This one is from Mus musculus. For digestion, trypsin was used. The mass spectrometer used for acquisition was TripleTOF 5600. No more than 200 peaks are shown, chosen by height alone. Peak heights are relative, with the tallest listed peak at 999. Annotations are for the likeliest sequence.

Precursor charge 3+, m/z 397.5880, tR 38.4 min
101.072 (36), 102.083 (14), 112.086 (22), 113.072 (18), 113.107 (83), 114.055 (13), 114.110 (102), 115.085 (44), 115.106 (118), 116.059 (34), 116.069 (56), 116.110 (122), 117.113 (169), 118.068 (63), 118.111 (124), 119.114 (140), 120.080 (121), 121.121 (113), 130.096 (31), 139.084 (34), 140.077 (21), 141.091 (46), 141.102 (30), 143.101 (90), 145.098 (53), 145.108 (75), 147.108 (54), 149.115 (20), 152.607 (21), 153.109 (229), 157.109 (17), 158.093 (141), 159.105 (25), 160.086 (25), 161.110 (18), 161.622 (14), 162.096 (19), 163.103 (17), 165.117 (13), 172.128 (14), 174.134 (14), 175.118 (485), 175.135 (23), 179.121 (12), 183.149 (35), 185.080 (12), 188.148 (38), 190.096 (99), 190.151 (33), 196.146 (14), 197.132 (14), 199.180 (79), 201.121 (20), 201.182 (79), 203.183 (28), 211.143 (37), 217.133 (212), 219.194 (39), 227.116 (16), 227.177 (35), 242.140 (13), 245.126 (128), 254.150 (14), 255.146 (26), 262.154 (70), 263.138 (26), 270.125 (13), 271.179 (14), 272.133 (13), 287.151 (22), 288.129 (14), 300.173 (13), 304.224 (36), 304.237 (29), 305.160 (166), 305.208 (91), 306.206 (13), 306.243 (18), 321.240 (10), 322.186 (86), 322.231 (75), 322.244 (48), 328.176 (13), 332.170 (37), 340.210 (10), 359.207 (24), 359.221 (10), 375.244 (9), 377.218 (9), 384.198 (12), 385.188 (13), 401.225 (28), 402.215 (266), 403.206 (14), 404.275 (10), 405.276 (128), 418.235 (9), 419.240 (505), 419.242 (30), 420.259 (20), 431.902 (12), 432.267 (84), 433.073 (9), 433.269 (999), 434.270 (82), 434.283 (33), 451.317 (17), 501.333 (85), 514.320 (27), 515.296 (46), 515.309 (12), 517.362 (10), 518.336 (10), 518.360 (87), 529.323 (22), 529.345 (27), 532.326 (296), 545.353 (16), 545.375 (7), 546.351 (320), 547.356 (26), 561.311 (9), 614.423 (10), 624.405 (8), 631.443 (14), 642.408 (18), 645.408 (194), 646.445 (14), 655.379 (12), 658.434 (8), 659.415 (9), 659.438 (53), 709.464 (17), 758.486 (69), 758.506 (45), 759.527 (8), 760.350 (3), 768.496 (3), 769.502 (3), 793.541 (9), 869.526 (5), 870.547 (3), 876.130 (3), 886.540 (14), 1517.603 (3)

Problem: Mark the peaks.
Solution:
- 175.118: y1 +R
- 322.186: y2 +F
- 419.240: y3 +P
- 532.326: y4 +L
- 645.408: y5 +L
- 758.486: y6 +I
- 433.269: b1 +[iTRAQ8plex]-Q
- 546.351: b2 +I
- 659.438: b3 +L
- 157.109: y1-H2O
- 158.093: y1-NH3
- 305.160: y2-NH3
- 401.225: y3-H2O
- 402.215: y3-NH3
- 515.296: y4-NH3
- 529.323: b2-NH3
- 642.408: b3-NH3
- 405.276: a1
- 518.360: a2
- 631.443: a3
- 183.149: int(LP-CO)
- 199.180: int(IL-CO)
- 211.143: int(LP)
- 217.133: int(PF-CO)
- 227.177: int(IL)
- 245.126: int(PF)
- 101.072: imm(Q)
- 112.086: imm(R-NH3)
- 113.107: tag reporter
- 114.110: tag reporter
- 115.106: tag reporter
- 116.110: tag reporter
- 117.113: tag reporter
- 118.111: tag reporter
- 119.114: tag reporter
- 121.121: tag reporter
- 434.270: b1 isotope
- 547.356: b2 isotope

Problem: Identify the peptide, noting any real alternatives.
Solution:
  [iTRAQ8plex]-QILLPFR, 0.99

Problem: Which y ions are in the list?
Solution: y1, y2, y3, y4, y5 and y6.

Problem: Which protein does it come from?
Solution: 2-oxoglutarate dehydrogenase complex component E1 (Ogdh, Q60597), residues 845 to 851 (not unique: other genes encoding it, 1).

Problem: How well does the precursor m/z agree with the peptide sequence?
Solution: By calculation the m/z is 397.5903, which means an error of -5.7 ppm.